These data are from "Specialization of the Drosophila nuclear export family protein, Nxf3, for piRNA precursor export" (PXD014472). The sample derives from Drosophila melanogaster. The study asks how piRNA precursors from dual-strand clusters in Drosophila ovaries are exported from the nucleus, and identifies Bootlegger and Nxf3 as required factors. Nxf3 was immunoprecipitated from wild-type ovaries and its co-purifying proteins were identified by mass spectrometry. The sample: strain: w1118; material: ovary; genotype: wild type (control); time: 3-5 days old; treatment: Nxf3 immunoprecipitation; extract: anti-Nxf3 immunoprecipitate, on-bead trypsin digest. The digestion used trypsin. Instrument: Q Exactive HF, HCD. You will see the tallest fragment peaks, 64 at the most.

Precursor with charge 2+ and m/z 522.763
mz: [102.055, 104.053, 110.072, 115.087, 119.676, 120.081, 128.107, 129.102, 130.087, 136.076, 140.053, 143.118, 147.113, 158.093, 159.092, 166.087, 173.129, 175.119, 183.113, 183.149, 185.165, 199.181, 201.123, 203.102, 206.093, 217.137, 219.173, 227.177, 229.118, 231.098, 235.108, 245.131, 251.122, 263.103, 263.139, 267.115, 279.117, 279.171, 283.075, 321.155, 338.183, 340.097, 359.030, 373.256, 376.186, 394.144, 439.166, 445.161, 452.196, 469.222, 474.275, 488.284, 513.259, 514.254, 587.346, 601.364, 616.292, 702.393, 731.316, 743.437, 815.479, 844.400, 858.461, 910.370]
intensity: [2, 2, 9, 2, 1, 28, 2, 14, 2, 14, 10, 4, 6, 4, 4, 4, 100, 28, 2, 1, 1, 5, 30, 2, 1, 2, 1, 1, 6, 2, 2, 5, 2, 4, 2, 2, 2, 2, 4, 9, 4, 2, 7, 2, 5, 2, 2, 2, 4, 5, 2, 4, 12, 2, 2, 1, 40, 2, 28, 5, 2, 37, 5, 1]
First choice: SLLDFMYR - confident, 99%
Protein: Protein tramtrack, alpha isoform (ttk, P42282) | Residues: 84-91 | Taxon: Drosophila melanogaster | Measured neutral mass: 1043.511 Da | Order taken from the database: S1-L2
Fragment assignments: 104.053 = immonium M, 120.081 = immonium F, 136.076 = immonium Y, 158.093 = y1-NH3, 173.129 = a2, 175.119 = y1, 183.113 = b2-H2O, 199.181 = int. LL-CO, 201.123 = b2, 227.177 = int. LL, 229.118 = int. LD, 235.108 = int. DF-CO, 251.122 = int. FM-CO, 263.103 = int. DF, 279.117 = int. FM, 321.155 = y2-NH3, 338.183 = y2, 376.186 = int. LDF, 394.144 = int. DFM, 452.196 = y3-NH3, 469.222 = y3, 514.254 = parent-NH3++, 616.292 = y4, 731.316 = y5, 844.400 = y6